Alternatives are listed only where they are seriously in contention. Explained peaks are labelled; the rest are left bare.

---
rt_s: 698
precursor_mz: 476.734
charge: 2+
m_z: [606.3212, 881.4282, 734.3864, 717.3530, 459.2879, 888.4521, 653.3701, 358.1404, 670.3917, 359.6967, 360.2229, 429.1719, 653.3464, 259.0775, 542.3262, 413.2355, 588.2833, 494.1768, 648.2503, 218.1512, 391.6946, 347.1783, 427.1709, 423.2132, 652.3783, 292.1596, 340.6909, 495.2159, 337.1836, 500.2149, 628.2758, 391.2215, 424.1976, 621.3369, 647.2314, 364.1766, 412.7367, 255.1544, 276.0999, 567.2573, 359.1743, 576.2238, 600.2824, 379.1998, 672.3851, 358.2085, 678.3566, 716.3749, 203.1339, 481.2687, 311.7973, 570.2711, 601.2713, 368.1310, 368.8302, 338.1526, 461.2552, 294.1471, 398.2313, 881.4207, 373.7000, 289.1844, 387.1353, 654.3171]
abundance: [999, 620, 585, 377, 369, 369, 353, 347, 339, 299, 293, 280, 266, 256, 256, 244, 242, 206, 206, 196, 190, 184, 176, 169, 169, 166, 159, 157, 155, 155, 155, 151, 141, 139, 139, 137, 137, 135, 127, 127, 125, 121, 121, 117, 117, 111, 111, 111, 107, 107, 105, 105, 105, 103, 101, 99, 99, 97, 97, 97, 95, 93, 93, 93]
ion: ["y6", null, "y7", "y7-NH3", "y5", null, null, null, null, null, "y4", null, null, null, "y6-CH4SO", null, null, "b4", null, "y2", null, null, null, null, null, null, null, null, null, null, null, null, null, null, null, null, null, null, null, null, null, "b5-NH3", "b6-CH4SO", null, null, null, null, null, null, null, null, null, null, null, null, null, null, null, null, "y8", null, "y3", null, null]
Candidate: AM(+15.99)QM(+15.99)VAAAK, probability 99%
Chemical formula: C38H69N11O13S2 | Calculated monoisotopic mass: 951.4518 Da | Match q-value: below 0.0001 | Taxon: Caulobacter vibrioides | Precursor neutral mass: 951.453 Da | Order not fixed by the main ion series: A8-K9

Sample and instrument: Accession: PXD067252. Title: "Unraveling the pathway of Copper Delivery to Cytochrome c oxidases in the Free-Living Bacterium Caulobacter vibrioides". Taxon: Caulobacter vibrioides NA1000. Conditions of this sample: strain: NA1000; material: whole cells. Protease for the digest: trypsin. The spectra were recorded on timsTOF Pro.